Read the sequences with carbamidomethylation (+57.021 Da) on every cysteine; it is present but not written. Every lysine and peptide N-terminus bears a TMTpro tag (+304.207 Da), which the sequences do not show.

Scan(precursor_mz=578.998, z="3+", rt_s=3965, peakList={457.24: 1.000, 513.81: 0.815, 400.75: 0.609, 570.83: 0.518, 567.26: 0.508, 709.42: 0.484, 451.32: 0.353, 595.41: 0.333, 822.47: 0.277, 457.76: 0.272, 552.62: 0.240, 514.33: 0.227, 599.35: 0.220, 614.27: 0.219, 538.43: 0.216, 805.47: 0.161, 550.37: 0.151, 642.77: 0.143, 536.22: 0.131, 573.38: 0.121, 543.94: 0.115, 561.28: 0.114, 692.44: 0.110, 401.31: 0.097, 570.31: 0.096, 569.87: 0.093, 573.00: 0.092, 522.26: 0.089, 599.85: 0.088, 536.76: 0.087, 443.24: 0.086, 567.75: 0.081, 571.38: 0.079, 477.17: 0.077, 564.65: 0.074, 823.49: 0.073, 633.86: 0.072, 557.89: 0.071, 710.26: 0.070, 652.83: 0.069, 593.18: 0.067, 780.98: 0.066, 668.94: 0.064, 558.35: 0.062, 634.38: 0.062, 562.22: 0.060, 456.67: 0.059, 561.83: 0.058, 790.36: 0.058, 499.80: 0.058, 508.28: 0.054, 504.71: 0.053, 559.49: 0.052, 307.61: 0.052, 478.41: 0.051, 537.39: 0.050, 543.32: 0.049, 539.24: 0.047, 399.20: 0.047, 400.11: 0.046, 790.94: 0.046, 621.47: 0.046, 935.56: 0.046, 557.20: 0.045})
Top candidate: GDHWLLNGSK
Confidence in the match: 0.99
PTMs: only the fixed ones; Backbone bonds with an ion: 8 of 9; Observed mass: 1733.972 Da; Order not fixed by the main ion series: G1-D2
Ions assigned: b4^2 400.75; y1 451.32; b5^2 457.24; b2 477.17; b6^2 513.81; y2 538.43; y2 M+1 539.24; y7^2 561.28; b7^2 570.83; precursor-H2O^3 573.38; y3 595.41; b8^2 599.35; b3 614.27; b9^2 642.77; y4-NH3 692.44; y4 709.42; y4 M+1 710.26; y5-NH3 805.47; y5 822.47; y5 M+1 823.49; y6 935.56

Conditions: organism=Streptomyces formicae. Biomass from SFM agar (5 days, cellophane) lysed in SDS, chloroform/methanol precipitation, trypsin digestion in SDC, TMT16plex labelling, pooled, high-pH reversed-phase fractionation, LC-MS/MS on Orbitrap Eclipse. The sample: material: whole-cell biomass; medium: SFM agar; time: 5 days growth. For digestion, trypsin was used. Acquisition: CID on Orbitrap Eclipse. Fragment m/z values are accurate only to about 0.5.